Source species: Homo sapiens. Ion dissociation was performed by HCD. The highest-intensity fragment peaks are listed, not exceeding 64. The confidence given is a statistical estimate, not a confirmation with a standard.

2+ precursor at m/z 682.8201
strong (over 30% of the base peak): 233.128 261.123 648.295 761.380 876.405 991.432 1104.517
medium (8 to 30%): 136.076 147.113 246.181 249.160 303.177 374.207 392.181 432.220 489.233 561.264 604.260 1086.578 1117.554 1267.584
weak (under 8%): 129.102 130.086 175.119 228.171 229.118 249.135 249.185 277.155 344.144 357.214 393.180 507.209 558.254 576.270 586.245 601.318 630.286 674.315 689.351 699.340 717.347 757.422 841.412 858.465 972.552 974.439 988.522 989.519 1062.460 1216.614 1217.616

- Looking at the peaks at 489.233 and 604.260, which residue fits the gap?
  The observed gap, 115.027, agrees with the residue mass of aspartate (D), 115.027.

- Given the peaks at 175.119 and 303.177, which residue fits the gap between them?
  A gap of 128.058 fits glutamine (Q), residue mass 128.059.

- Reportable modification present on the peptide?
  No modifications to list.

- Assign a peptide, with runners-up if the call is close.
  PYIDDLSEEQR
How sure: almost certain

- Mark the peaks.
  - b2, 261.123
- a2, 233.128
- y9, 1104.517
- y8, 991.432
- y5, 648.295
- y6, 761.380
- y7, 876.405
- internal YI-CO, 249.160
- y2, 303.177
- b4, 489.233
- immonium Y, 136.076
- b3, 374.207
- b5, 604.260
- y10, 1267.584
- y3, 432.220
- y4, 561.264
- internal YID, 392.181
- internal YI, 277.155
- b5-H2O, 586.245
- y1, 175.119
- b9, 1062.460
- b6, 717.347
- internal IDD, 344.144
- a6, 689.351
- internal YIDD, 507.209
- y5-H2O, 630.286
- b6-H2O, 699.340
- a5, 576.270
- internal ID, 229.118

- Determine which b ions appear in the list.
  b2, b3, b4, b5, b6 and b9.

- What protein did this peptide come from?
  Reticulon-1 (RTN1, Q16799), residues 262 to 272.